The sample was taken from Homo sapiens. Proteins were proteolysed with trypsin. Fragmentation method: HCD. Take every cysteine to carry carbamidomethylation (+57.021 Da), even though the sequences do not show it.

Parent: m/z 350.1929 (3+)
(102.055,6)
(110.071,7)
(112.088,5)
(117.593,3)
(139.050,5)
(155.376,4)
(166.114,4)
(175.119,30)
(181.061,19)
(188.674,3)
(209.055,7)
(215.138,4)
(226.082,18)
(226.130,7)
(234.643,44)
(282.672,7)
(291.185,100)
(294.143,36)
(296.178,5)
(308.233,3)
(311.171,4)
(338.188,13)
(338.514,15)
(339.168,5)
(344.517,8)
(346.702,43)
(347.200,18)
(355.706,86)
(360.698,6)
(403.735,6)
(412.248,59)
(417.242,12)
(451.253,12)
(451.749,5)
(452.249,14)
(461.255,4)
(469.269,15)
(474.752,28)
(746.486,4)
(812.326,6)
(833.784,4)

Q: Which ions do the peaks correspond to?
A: 291.185 = y4^2+, 355.706 = y5^2+, 412.248 = y6^2+, 234.643 = y3^2+, 346.702 = y5-H2O^2+, 175.119 = y1, 226.082 = b2, 469.269 = y7^2+, 451.253 = y3-NH3, 344.517 = precursor-NH3^3+, 282.672 = y4-NH3^2+, 226.130 = y3-NH3^2+, 110.071 = imm H, 209.055 = b2-NH3, 102.055 = imm E, 403.735 = y6-NH3^2+, 339.168 = b3, 112.088 = imm R-NH3, 166.114 = y2^2+, 311.171 = a3

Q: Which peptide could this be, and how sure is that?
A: [Gln->pyro-Glu]-QNLEIHRR (prob. 0.99)